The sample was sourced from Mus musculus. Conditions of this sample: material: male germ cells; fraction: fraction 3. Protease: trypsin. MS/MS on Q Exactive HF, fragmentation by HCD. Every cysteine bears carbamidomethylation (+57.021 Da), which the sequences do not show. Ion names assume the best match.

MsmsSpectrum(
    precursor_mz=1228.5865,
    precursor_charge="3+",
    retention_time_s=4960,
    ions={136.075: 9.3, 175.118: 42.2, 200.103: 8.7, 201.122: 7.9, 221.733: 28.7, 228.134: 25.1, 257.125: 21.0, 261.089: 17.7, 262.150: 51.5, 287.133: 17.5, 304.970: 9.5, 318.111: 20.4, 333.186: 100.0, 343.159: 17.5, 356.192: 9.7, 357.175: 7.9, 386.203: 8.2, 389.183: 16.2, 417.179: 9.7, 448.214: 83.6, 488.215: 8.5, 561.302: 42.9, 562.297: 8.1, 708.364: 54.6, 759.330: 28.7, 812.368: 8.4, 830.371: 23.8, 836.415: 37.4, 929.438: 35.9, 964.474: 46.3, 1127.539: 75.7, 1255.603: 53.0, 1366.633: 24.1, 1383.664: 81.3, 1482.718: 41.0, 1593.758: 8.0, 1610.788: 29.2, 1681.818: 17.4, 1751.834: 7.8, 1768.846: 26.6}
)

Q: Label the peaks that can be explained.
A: {"y1": 175.118, "y2": 262.150, "y3": 333.186, "y4": 448.214, "y5": 561.302, "y6": 708.364, "y7": 836.415, "y8": 964.474, "y9": 1127.539, "y10": 1255.603, "y11": 1383.664, "y12": 1482.718, "y13": 1610.788, "y14": 1681.818, "y15": 1768.846, "b2": 261.089, "b3": 318.111, "b4": 417.179, "b5": 488.215, "b8": 759.330, "b9": 830.371, "b10": 929.438, "y11-NH3": 1366.633, "y13-NH3": 1593.758, "y15-NH3": 1751.834, "b9-H2O": 812.368, "a4": 389.183, "internal AQ": 200.103, "internal LS": 201.122, "internal QV": 228.134, "internal QQ": 257.125, "internal SAQ": 287.133, "internal GVAN[+0.9840]": 343.159, "internal QVQ": 356.192, "internal EGVA": 357.175, "internal SAQV": 386.203, "Y immonium": 136.075}

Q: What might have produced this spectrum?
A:
* MEGVAN[+0.9840]GVAVGQQSTGLSDISAQVQQYQQFLDASR	highly likely, 95%

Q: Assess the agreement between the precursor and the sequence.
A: Computed m/z 1228.5917, giving -4.2 ppm error.

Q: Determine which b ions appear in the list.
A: b2, b3, b4, b5, b8, b9 and b10.

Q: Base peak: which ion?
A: m/z 333.186 is due to y3, that is, the last 3 residues (ASR), charge 1+.